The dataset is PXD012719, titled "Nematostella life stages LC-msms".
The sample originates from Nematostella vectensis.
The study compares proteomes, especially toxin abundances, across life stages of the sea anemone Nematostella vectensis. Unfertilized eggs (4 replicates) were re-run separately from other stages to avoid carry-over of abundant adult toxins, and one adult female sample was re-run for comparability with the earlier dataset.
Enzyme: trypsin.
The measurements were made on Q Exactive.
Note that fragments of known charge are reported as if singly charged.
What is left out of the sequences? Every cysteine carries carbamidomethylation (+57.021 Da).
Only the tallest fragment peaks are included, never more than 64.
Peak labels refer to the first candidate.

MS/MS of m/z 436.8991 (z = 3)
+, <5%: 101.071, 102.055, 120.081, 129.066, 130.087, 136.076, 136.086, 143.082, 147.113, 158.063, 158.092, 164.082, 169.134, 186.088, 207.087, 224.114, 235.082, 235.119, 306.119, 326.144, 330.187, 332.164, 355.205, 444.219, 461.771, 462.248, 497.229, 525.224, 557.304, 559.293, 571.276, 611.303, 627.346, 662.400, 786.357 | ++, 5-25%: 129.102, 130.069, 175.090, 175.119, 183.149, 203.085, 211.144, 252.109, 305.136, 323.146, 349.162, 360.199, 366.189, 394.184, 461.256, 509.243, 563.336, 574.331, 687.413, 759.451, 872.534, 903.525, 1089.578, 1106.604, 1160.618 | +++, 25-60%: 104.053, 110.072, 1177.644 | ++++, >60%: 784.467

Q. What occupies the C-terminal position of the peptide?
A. Arginine (R)

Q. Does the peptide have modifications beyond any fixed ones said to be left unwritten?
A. No, none to report.

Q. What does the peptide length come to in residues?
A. The peptide is 12 residues long.

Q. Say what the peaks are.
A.
y1 +R: 175.119
y3 +GQ: 360.199
y5 +LT: 574.331
y6 +L: 687.413
y7 +P: 784.467
y10 +ANH: 1106.604
y11 +A: 1177.644
b2 +MA: 203.085
b5 +ANH: 525.224
y1-17: 158.092
y4-17: 444.219
y5-17: 557.304
y10-17: 1089.578
y11-17: 1160.618
a2: 175.090
a5: 497.229
internal AA: 143.082
internal PL-28: 183.149
internal AN: 186.088
internal PL: 211.144
internal NH-28: 224.114
internal HP: 235.119
internal NH: 252.109
internal ANH: 323.146
internal NHP: 349.162
internal AANH: 394.184
internal NHPL: 462.248
imm. Q: 101.071
imm. M: 104.053
imm. H: 110.072

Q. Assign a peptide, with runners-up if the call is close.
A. MAANHPLLTGQR
Confidence: 0.99

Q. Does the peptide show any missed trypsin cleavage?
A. Missed sites: 0.

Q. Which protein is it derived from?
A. H(+)-transporting two-sector ATPase (NEMVEDRAFT_v1g246966, A7SRN1), residues 219 to 230.

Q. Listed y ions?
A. y1, y3, y5, y6, y7, y10 and y11.

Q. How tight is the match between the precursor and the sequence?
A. A theoretical m/z of 436.8996 puts the error at -1.0 ppm.